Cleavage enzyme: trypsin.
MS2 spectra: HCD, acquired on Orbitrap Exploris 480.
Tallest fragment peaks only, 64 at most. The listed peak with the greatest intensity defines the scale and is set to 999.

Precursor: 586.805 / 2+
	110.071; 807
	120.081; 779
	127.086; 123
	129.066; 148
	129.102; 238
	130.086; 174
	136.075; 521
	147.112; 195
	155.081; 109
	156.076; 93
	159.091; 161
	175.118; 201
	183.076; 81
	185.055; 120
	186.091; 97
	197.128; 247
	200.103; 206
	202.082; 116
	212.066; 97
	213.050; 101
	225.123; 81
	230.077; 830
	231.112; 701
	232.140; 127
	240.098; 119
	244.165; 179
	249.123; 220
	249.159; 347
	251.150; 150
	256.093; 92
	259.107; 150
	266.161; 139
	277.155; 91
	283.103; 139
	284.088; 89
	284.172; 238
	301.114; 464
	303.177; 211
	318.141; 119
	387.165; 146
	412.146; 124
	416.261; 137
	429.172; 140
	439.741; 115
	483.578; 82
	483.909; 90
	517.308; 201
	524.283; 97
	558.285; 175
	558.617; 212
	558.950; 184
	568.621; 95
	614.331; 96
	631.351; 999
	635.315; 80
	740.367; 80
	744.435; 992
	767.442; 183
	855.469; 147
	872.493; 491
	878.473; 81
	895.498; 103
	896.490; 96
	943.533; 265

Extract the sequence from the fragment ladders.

For the precursor at m/z 586.805 in charge state 2+, the neutral mass is 1171.595 Da.

Here is the y series, read from the C-terminus and starting from water plus a proton (19.018):
y1 175.118: +156.100 = R
y2 232.140: +57.022 = G
y3 303.177: +71.037 = A
y4 416.261: +113.084 = L/I
y5 517.308: +101.047 = T
y6 631.351: +114.043 = N
y7 744.435: +113.084 = L/I
y8 872.493: +128.058 = Q
y9 943.533: +71.040 = A
How far from the last y ion to MH+? 229.07 = a gap (could be D + N, in either order)

The b ions, taken from the N-terminus, build up from a proton (1.007):
b2 230.077: +229.070 = a gap (could be D + N, in either order)
b3 301.114: +71.037 = A
b4 429.172: +128.058 = Q

Reading, N- to C-terminus: (229.070 Da)AQLNTLAGR (unresolved stretches are given as masses). L is written for L/I.

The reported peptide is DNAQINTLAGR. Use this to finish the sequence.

Gap 229.070 -> DN (229.070)
The peptide's calculated mass is 1171.595 Da.

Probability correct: 99%
Labelled peaks: y6 = 631.351, y7 = 744.435, b2 = 230.077, y8 = 872.493, b3 = 301.114, y9 = 943.533, y3 = 303.177, AQ internal = 200.103, y1 = 175.118, y5 = 517.308, AG internal = 129.066, y8-NH3 = 855.469, b4 = 429.172, b3-H2O = 283.103, y4 = 416.261, y2 = 232.140, b4-NH3 = 412.146, a2 = 202.082, b2-NH3 = 213.050, b2-H2O = 212.066, b3-NH3 = 284.088